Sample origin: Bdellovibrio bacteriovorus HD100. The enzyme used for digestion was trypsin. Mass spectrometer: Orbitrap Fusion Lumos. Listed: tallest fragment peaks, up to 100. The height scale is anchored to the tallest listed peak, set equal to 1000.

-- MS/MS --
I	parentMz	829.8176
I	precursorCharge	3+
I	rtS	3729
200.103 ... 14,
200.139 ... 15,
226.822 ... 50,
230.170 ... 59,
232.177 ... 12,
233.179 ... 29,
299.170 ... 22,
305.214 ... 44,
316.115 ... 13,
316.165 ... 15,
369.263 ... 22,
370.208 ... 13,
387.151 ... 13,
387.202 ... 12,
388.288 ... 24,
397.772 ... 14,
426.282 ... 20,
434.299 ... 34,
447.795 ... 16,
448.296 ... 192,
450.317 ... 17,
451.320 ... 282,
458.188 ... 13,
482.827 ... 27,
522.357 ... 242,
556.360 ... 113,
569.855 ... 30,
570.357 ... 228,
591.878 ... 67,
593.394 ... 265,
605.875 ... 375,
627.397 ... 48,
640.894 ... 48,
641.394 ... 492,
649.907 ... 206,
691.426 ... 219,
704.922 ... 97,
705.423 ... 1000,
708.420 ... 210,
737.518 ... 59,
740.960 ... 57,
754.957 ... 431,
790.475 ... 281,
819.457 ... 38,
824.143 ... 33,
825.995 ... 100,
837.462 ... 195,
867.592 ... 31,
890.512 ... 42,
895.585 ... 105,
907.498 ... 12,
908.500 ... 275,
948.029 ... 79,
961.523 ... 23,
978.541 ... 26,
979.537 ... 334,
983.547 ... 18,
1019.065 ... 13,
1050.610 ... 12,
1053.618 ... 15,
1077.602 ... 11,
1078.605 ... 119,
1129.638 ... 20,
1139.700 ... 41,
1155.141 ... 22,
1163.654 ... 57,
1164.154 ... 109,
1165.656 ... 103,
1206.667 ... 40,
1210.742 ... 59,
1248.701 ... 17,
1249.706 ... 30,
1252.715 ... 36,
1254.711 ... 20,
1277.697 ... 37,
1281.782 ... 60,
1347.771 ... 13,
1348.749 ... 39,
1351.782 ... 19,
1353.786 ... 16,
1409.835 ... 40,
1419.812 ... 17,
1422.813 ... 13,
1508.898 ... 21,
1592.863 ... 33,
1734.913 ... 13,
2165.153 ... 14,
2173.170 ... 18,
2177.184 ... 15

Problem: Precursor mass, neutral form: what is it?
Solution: 2486.431 Da = 3 × (m/z − 1.00728).

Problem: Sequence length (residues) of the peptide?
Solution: 16 amino acid residues.

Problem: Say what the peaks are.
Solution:
451.320 → y1
522.357 → y2
593.394 → y3
708.420 → y4
837.462 → y5
908.500 → y6
979.537 → y7
1078.605 → y8
1206.667 → y9
1277.697 → y10
1348.749 → y11
1592.863 → y13
737.518 → b1
369.263 → b1(2+)
397.772 → b2(2+)
895.585 → b3
448.296 → b3(2+)
1139.700 → b5
570.357 → b5(2+)
1210.742 → b6
605.875 → b6(2+)
1281.782 → b7
641.394 → b7(2+)
1409.835 → b8
705.423 → b8(2+)
1508.898 → b9
754.957 → b9(2+)
790.475 → b10(2+)
825.995 → b11(2+)
890.512 → b12(2+)
948.029 → b13(2+)
983.547 → b14(2+)
1019.065 → b15(2+)
819.457 → y5-18
961.523 → y7-18
867.592 → a3
824.143 → precursor-17(3+)
200.103 → int AQ
299.170 → int AQV
316.115 → int AED
316.165 → int PFA
370.208 → int AAQV
387.151 → int AAED
387.202 → int PFAA
305.214 → whole tag

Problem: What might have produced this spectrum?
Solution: (tmtpro)-K(tmtpro)GTPFAAQVAAEDAAK(tmtpro) - almost certain

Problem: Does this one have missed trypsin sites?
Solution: Yes; the enzyme missed 1, after K1.